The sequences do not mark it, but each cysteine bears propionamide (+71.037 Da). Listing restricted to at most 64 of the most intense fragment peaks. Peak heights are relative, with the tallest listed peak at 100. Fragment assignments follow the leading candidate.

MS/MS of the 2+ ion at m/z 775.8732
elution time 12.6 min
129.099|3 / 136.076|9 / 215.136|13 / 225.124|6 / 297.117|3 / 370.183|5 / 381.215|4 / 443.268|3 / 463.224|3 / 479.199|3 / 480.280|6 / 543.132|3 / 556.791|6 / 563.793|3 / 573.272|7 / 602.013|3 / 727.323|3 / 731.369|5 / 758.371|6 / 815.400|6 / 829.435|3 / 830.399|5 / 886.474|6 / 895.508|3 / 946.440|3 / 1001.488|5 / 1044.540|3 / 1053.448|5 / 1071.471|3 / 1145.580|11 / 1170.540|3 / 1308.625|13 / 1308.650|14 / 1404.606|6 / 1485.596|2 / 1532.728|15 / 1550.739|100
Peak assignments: 381.215 [y3 +SFK], 480.280 [y4 +V], 758.371 [y6 +YD], 886.474 [y7 +K], 1001.488 [y8 +D], 573.272 [y10++ +GS], 1308.625 [y11 +Y], 463.224 [b4], 1071.471 [b9], 1170.540 [b10 +V], 1404.606 [b12 +SF], 225.124 [b2-H2O], 1053.448 [b9-H2O], 215.136 [a2], 1550.739 [precursor], 136.076 [Y immonium]
Rank 1: EIYGSDKYDVSFK
Reliability: 0.99
PTMs: none; Monoisotopic mass: 1549.7300 Da; Precursor mass error: +1.2 ppm; Share of listed intensity explained: 65%; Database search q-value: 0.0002; Source protein: Titin (A0A8P4FY84)

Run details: Taxonomy: Dicentrarchus labrax. The study tests how high pressure processing (600 MPa, 25 °C, 5 min) affects the quality and shelf life of European sea bass fillets stored at 2 °C, compared with unprocessed control fillets. Label-free SWATH-MS proteomics was run on pooled myofibrillar and sarcoplasmic protein extracts from control and processed fillets after short-term and long-term storage. The sample: run type: pooled QC. Protein digestion was performed with trypsin. Instrument used: TripleTOF 5600.